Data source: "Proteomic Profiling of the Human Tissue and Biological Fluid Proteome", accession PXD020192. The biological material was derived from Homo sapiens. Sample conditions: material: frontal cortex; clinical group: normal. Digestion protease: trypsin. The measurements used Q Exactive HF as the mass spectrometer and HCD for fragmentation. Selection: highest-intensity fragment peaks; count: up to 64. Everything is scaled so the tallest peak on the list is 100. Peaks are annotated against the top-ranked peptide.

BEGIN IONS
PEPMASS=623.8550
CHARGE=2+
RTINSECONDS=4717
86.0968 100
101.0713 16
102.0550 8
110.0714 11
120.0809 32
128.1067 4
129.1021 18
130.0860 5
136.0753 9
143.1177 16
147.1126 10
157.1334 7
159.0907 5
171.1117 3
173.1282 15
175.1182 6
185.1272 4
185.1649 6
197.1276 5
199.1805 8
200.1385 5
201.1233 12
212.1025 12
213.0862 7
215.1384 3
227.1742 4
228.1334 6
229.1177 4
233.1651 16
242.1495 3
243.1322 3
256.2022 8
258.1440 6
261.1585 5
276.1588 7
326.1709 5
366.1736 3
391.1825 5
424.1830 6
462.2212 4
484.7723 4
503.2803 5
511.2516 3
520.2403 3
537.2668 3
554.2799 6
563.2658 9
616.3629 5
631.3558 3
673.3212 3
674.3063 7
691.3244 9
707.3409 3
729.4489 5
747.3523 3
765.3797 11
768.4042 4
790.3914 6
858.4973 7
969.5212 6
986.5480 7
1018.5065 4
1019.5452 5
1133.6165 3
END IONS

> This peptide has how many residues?
Length: 10 residues.

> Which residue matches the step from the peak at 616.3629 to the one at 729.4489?
The residue mass of leucine or isoleucine (L/I) is 113.0841, which matches the gap of 113.0860.

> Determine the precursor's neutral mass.
1245.695 Da. Working: subtract the proton mass 1.00728 from the m/z, then multiply by 2.

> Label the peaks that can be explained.
mz,ion
86.0968,Imm-L/I
101.0713,Imm-Q
102.0550,Imm-E
120.0809,Imm-F
129.1021,y1-H2O
130.0860,y1-NH3
147.1126,y1
199.1805,internal-LL-CO
200.1385,internal-LN-CO
215.1384,internal-EL-CO
227.1742,internal-LL
228.1334,internal-LN
233.1651,a2
243.1322,internal-EL
258.1440,y2-H2O
261.1585,b2
276.1588,y2
484.7723,y8-H2O 2+
503.2803,y4
616.3629,y5
729.4489,y6
858.4973,y7
969.5212,y8-NH3
986.5480,y8
1133.6165,y9

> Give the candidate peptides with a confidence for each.
1. LFQELLNLEK, probability 0.99

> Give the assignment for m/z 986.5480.
It is y8 at m/z 986.5480: the last 8 residues (QELLNLEK), charge 1+.

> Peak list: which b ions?
b2.

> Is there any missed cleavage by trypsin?
None.

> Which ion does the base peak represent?
Assignment for m/z 86.0968: Imm-L/I, i.e. the immonium ion of leucine or isoleucine.